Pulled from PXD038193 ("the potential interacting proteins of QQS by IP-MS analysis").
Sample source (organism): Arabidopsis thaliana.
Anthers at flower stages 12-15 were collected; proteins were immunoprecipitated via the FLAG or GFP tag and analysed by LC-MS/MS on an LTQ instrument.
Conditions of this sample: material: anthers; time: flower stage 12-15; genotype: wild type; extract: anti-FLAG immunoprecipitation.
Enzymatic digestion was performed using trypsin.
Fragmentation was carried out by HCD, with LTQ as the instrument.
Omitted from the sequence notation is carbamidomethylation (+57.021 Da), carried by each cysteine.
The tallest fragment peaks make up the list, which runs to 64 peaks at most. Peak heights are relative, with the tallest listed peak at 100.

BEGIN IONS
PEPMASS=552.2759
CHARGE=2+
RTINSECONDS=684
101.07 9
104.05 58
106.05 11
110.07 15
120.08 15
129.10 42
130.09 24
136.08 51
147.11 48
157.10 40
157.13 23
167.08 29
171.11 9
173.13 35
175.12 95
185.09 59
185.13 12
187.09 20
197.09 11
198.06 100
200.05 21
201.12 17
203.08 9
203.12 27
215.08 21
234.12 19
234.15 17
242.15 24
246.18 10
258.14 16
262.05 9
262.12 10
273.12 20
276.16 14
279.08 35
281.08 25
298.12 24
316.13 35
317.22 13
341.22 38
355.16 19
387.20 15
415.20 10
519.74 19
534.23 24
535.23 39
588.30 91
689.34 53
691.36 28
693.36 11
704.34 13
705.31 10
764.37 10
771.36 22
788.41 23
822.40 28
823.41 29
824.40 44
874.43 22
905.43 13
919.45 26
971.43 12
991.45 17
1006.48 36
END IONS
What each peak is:
104.05 → Imm-M
129.10 → y1-H2O
130.09 → y1-NH3
147.11 → y1
157.10 → a2
167.08 → b2-H2O
185.09 → b2
234.15 → y2
298.12 → b3-H2O
316.13 → b3
355.16 → int(PGAE)
387.20 → a4
415.20 → b4
588.30 → y6
689.34 → y7
788.41 → y8
919.45 → y9
1006.48 → y10
Best hit: PSMVTPGAESK [99%]
Formula: C46H78N12O17S
Share of listed intensity explained: 38%
Bond coverage: 7 of 10
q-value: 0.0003